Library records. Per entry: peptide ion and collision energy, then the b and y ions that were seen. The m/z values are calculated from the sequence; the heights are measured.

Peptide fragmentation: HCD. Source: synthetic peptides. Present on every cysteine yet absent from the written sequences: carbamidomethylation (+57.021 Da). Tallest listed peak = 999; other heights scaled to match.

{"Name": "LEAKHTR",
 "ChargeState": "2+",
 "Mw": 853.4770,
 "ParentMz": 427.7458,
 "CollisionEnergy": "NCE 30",
 "peakList": [[175.12, 210, "y(1)"], [243.13, 410, "b(2)"], [271.16, 70, "y(4)++"], [276.17, 140, "y(2)"], [306.68, 519, "y(5)++"], [314.17, 40, "b(3)"], [371.20, 240, "y(6)++"], [413.23, 659, "y(3)"], [541.32, 270, "y(4)"], [612.36, 999, "y(5)"], [680.37, 10, "b(6)"], [741.40, 330, "y(6)"]]}

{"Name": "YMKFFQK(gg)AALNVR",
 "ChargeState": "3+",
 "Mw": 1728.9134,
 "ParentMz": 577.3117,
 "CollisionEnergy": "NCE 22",
 "peakList": [[175.12, 80, "y(1)"], [274.19, 50, "y(2)"], [295.11, 220, "b(2)"], [388.23, 190, "y(3)"], [423.21, 100, "b(3)"], [443.27, 270, "y(7)++"], [501.31, 509, "y(4)"], [507.30, 70, "y(8)++"], [544.27, 440, "b(7)++"], [570.27, 60, "b(4)"], [572.35, 889, "y(5)"], [579.79, 629, "b(8)++"], [615.31, 480, "b(9)++"], [643.39, 609, "y(6)"], [654.36, 170, "y(10)++"], [671.85, 130, "b(10)++"], [717.34, 120, "b(5)"], [718.41, 999, "y(11)++"], [728.87, 40, "b(11)++"], [783.93, 240, "y(12)++"], [845.40, 170, "b(6)"], [885.53, 130, "y(7)"]]}

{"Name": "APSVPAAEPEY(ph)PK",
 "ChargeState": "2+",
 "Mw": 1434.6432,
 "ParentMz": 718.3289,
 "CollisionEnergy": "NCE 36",
 "peakList": [[147.11, 40, "y(1)"], [169.10, 320, "b(2)"], [244.17, 100, "y(2)"], [256.13, 480, "b(3)"], [355.20, 100, "b(4)"], [487.20, 180, "y(3)"], [541.23, 110, "y(9)++"], [616.24, 20, "y(4)"], [713.29, 999, "y(5)"], [842.33, 50, "y(6)"], [913.37, 180, "y(7)"], [984.41, 150, "y(8)"], [1081.46, 809, "y(9)"], [1267.56, 30, "y(11)"]]}

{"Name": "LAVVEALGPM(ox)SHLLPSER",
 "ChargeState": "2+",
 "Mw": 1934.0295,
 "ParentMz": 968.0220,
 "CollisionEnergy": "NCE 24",
 "peakList": [[175.12, 130, "y(1)"], [185.13, 70, "b(2)"], [284.20, 120, "b(3)"], [383.27, 40, "b(4)"], [488.25, 999, "y(4)"], [512.31, 70, "b(5)"], [583.34, 310, "b(6)"], [601.33, 250, "y(5)"], [620.31, 100, "y(11)++"], [676.85, 40, "y(12)++"], [696.43, 160, "b(7)"], [712.37, 90, "y(13)++"], [714.41, 70, "y(6)"], [753.45, 110, "b(8)"], [776.89, 70, "y(14)++"], [826.43, 170, "y(15)++"], [851.47, 40, "y(7)"], [875.96, 90, "y(16)++"], [938.51, 50, "y(8)"], [1182.59, 300, "y(10)"], [1221.63, 50, "b(12)"], [1239.61, 609, "y(11)"], [1334.71, 140, "b(13)"], [1352.70, 140, "y(12)"], [1423.74, 90, "y(13)"], [1447.80, 460, "b(14)"], [1552.78, 70, "y(14)"]]}

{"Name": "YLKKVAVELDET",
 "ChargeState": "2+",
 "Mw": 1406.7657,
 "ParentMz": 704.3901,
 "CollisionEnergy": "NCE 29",
 "peakList": [[120.07, 180, "y(1)"], [249.11, 160, "y(2)"], [277.15, 200, "b(2)"], [364.14, 90, "y(3)"], [405.25, 30, "b(3)"], [466.28, 110, "b(8)++"], [477.22, 70, "y(4)"], [522.83, 110, "b(9)++"], [533.34, 90, "b(4)"], [566.32, 90, "y(10)++"], [580.34, 999, "b(10)++"], [606.26, 80, "y(5)"], [622.86, 70, "y(11)++"], [632.41, 220, "b(5)"], [644.86, 529, "b(11)++"], [703.45, 220, "b(6)"], [705.33, 30, "y(6)"], [776.37, 30, "y(7)"], [802.52, 410, "b(7)"], [931.56, 270, "b(8)"], [1003.53, 90, "y(9)"], [1044.65, 240, "b(9)"], [1131.63, 140, "y(10)"], [1159.67, 230, "b(10)"], [1244.71, 20, "y(11)"], [1288.71, 40, "b(11)"]]}

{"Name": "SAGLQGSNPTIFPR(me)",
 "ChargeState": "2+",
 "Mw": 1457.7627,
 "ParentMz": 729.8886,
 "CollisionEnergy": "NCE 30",
 "peakList": [[159.08, 60, "b(2)"], [189.13, 40, "y(1)"], [216.10, 380, "b(3)"], [286.19, 200, "y(2)"], [329.18, 140, "b(4)"], [433.26, 340, "y(3)"], [457.24, 60, "b(5)"], [647.39, 30, "y(5)"], [744.44, 809, "y(6)"], [858.48, 290, "y(7)"], [945.52, 200, "y(8)"], [1002.54, 999, "y(9)"], [1130.60, 490, "y(10)"]]}

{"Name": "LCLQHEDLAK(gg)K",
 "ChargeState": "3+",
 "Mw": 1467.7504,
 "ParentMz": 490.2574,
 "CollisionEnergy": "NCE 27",
 "peakList": [[147.11, 80, "y(1)"], [274.12, 250, "b(2)"], [326.67, 30, "b(5)++"], [387.21, 30, "b(3)"], [389.25, 80, "y(2)"], [391.19, 20, "b(6)++"], [448.70, 20, "b(7)++"], [460.29, 80, "y(3)"], [477.75, 220, "y(7)++"], [515.26, 20, "b(4)"], [541.78, 70, "y(8)++"], [573.37, 60, "y(4)"], [598.33, 619, "y(9)++"], [678.34, 999, "y(10)++"], [688.40, 90, "y(5)"], [817.44, 90, "y(6)"], [896.39, 50, "b(7)"], [954.50, 100, "y(7)"], [1080.51, 20, "b(9)"], [1082.56, 20, "y(8)"]]}

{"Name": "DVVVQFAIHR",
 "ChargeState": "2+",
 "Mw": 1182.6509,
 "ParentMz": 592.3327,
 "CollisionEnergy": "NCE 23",
 "peakList": [[175.12, 410, "y(1)"], [215.10, 539, "b(2)"], [312.18, 200, "y(2)"], [314.17, 929, "b(3)"], [413.24, 310, "b(4)"], [425.26, 170, "y(3)"], [435.75, 400, "y(7)++"], [485.29, 999, "y(8)++"], [496.30, 270, "y(4)"], [541.30, 110, "b(5)"], [643.37, 639, "y(5)"], [688.37, 130, "b(6)"], [771.43, 979, "y(6)"], [870.49, 669, "y(7)"], [872.49, 130, "b(8)"], [969.56, 250, "y(8)"], [1009.55, 170, "b(9)"]]}

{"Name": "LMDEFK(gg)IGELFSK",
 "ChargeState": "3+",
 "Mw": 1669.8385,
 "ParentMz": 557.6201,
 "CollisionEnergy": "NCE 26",
 "peakList": [[147.11, 30, "y(1)"], [234.14, 100, "y(2)"], [245.13, 190, "b(2)"], [340.68, 30, "y(6)++"], [360.16, 60, "b(3)"], [381.21, 90, "y(3)"], [397.23, 60, "y(7)++"], [439.71, 80, "b(6)++"], [489.20, 50, "b(4)"], [494.30, 130, "y(4)"], [496.25, 30, "b(7)++"], [518.30, 110, "y(8)++"], [589.28, 20, "b(9)++"], [591.83, 160, "y(9)++"], [623.34, 120, "y(5)"], [636.27, 90, "b(5)"], [656.35, 40, "y(10)++"], [680.36, 999, "y(6)"], [713.86, 779, "y(11)++"], [719.36, 40, "b(11)++"], [779.38, 480, "y(12)++"], [793.45, 430, "y(7)"], [878.41, 220, "b(6)"], [1035.58, 50, "y(8)"], [1182.65, 30, "y(9)"]]}

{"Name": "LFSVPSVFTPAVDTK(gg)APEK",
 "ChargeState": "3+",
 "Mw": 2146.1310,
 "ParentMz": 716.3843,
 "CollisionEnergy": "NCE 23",
 "peakList": [[261.16, 140, "b(2)"], [348.19, 80, "b(3)"], [373.21, 30, "y(3)"], [444.25, 20, "y(4)"], [447.26, 50, "b(4)"], [585.31, 80, "y(10)++"], [631.34, 10, "b(6)"], [635.84, 20, "y(11)++"], [686.38, 10, "y(5)"], [709.37, 20, "y(12)++"], [758.90, 10, "y(13)++"], [787.43, 20, "y(6)"], [802.42, 10, "y(14)++"], [850.95, 999, "y(15)++"], [900.48, 60, "y(16)++"], [902.46, 50, "y(7)"], [944.00, 280, "y(17)++"], [1001.53, 20, "y(8)"], [1017.53, 30, "y(18)++"], [1169.62, 120, "y(10)"], [1270.66, 20, "y(11)"], [1417.73, 20, "y(12)"]]}

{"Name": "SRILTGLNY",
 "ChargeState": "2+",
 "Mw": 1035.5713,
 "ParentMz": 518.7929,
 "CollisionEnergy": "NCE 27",
 "peakList": [[182.08, 519, "y(1)"], [244.14, 40, "b(2)"], [296.12, 400, "y(2)"], [314.69, 40, "b(6)++"], [371.23, 80, "b(7)++"], [409.21, 10, "y(3)"], [428.26, 40, "b(8)++"], [466.23, 10, "y(4)"], [470.31, 260, "b(4)"], [567.28, 40, "y(5)"], [571.36, 250, "b(5)"], [628.38, 649, "b(6)"], [680.36, 10, "y(6)"], [741.46, 999, "b(7)"], [855.50, 809, "b(8)"]]}

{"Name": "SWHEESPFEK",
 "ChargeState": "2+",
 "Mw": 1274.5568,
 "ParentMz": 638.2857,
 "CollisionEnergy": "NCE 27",
 "peakList": [[147.11, 70, "y(1)"], [274.12, 60, "b(2)"], [276.16, 50, "y(2)"], [411.18, 150, "b(3)"], [423.22, 10, "y(3)"], [427.18, 20, "b(7)++"], [501.73, 999, "y(8)++"], [520.28, 70, "y(4)"], [540.22, 60, "b(4)"], [565.23, 10, "b(9)++"], [594.77, 70, "y(9)++"], [607.31, 80, "y(5)"], [669.26, 50, "b(5)"], [736.35, 90, "y(6)"], [756.29, 60, "b(6)"], [865.39, 240, "y(7)"], [1000.42, 30, "b(8)"], [1002.45, 170, "y(8)"], [1129.46, 50, "b(9)"]]}